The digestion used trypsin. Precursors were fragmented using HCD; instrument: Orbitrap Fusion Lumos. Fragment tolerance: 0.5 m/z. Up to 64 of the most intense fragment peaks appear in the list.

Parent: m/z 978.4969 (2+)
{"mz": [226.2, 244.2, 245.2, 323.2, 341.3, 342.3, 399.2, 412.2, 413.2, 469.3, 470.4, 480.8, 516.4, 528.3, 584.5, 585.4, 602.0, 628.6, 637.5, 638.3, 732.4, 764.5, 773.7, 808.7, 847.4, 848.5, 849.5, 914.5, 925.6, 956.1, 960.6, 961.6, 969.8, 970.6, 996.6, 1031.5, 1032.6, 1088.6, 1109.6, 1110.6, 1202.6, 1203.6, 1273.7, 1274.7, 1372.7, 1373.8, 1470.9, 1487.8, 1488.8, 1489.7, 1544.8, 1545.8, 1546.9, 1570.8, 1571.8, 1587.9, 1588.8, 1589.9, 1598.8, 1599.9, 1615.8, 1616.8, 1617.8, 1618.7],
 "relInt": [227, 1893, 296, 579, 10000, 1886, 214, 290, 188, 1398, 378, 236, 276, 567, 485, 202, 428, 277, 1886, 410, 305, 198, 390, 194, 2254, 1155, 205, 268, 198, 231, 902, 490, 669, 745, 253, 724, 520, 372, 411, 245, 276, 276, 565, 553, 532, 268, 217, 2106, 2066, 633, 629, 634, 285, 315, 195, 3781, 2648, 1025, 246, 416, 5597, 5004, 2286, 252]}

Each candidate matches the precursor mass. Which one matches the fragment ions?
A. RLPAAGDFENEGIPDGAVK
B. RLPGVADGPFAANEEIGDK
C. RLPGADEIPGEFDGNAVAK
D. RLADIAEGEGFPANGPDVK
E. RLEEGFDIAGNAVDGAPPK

Candidate E. b and y ions matched: 2 for A, 2 for B, 1 for C, 4 for D and 25 for E.

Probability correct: 99%
Labelled peaks:
y2: 244.2
y3: 341.3
y4: 412.2
y5: 469.3
y6: 584.5
y10: 925.6
y11: 996.6
y12: 1109.6
b3: 399.2
b4: 528.3
b6: 732.4
b7: 847.4
b8: 960.6
b9: 1031.5
b10: 1088.6
b11: 1202.6
b12: 1273.7
b12^2+: 637.5
b13: 1372.7
b14: 1487.8
b15: 1544.8
b16: 1615.8
y2-18: 226.2
y3-18: 323.2
b16-17: 1598.8
a16: 1587.9
y5 isotope: 470.4
b7 isotope: 848.5
b8 isotope: 961.6
b9 isotope: 1032.6
y12 isotope: 1110.6
b12 isotope: 1274.7
b13 isotope: 1373.8
b14 isotope: 1488.8
b15 isotope: 1545.8
b16 isotope: 1616.8